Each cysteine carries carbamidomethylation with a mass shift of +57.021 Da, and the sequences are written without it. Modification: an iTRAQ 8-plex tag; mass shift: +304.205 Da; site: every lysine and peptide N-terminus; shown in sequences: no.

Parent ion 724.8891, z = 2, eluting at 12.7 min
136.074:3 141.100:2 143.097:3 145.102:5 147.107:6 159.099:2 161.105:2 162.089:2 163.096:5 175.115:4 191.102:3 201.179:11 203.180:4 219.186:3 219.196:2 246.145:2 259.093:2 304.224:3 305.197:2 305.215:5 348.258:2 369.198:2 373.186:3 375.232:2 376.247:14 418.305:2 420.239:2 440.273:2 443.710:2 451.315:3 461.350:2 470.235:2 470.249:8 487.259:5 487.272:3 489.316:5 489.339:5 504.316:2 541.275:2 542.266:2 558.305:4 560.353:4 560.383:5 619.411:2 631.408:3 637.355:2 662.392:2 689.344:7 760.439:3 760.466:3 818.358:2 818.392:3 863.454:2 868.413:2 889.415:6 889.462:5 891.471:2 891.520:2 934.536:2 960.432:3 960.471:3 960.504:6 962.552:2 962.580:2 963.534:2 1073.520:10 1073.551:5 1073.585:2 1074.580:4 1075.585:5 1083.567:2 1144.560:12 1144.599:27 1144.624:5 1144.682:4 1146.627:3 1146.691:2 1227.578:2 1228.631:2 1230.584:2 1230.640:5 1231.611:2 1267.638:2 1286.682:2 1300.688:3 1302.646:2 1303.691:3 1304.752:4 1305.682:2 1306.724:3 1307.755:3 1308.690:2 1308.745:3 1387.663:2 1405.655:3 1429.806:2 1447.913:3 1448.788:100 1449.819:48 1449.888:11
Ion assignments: 487.259 [y4]; 558.305 [y5]; 689.344 [y6]; 818.392 [y7]; 889.415 [y8]; 960.471 [y9]; 1073.551 [y10]; 376.247 [b1]; 489.339 [b2]; 560.383 [b3]; 631.408 [b4]; 760.439 [b5]; 962.552 [b7]; 373.186 [y3-NH3]; 470.235 [y4-NH3]; 541.275 [y5-NH3]; 348.258 [a1]; 461.350 [a2]; 934.536 [a7]; 1448.788 [precursor]; 305.215 [tag ion]
Candidates, best first: {"ALAAEMAPNTR": "90%"}
Modified residues: only the fixed ones | Calculated monoisotopic mass: 1447.7760 Da | Error: -8.5 ppm | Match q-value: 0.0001 | Neutral mass: 1447.764 Da | Order not fixed by the main ion series: P8-R11

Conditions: The sample was taken from Arachis hypogaea. Recorded for this sample: run type: fraction series; material: shell; extract: high-pH reversed-phase peptide fraction; itraq channels: mixed treatment conditions. The protease used was trypsin. Tandem mass spectra were obtained on TripleTOF 5600.